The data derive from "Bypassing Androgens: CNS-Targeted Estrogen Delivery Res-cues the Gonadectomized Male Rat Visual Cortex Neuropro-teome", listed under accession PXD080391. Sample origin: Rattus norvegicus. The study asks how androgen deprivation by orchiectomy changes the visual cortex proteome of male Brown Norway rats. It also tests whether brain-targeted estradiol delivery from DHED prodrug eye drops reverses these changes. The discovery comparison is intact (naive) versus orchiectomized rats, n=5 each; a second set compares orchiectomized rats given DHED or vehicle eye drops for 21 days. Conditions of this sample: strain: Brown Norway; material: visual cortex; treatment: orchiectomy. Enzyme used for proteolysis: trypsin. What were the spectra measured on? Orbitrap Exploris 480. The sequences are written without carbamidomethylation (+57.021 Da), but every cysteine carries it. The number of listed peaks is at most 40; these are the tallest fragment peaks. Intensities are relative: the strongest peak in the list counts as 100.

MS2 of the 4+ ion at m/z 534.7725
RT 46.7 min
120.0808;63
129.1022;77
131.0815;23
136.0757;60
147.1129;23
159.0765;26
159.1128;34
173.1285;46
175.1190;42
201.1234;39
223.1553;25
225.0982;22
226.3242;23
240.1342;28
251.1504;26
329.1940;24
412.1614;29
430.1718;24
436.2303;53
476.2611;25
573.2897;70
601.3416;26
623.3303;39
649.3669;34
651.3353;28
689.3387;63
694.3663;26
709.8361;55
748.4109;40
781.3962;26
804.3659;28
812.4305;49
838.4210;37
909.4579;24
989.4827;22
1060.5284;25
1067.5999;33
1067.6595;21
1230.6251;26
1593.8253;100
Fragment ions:
- y1 +R, 175.1190
- y4 +GGF, 436.2303
- y5 +H, 573.2897
- y14, 1593.8253
- b3 +EYH, 430.1718
- b3-H2O, 412.1614
- immonium F, 120.0808
- immonium Y, 136.0757
Ranked matches:
#1 EYHLPINREPNSLHGGFR, probability 90%
Mods: none
Chemical formula: C95H142N30O27
Monoisotopic mass: 2135.0661 Da
Mass error: -2.4 ppm
Explained intensity: 30%
Bonds covered: 5 of 17
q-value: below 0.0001
Source protein: Galactose mutarotase (Galm, Q66HG4)
Taxon: Rattus norvegicus
Precursor neutral mass: 2135.061 Da
Stretches of unproven order: E1-H3, P5-L13, G15-F17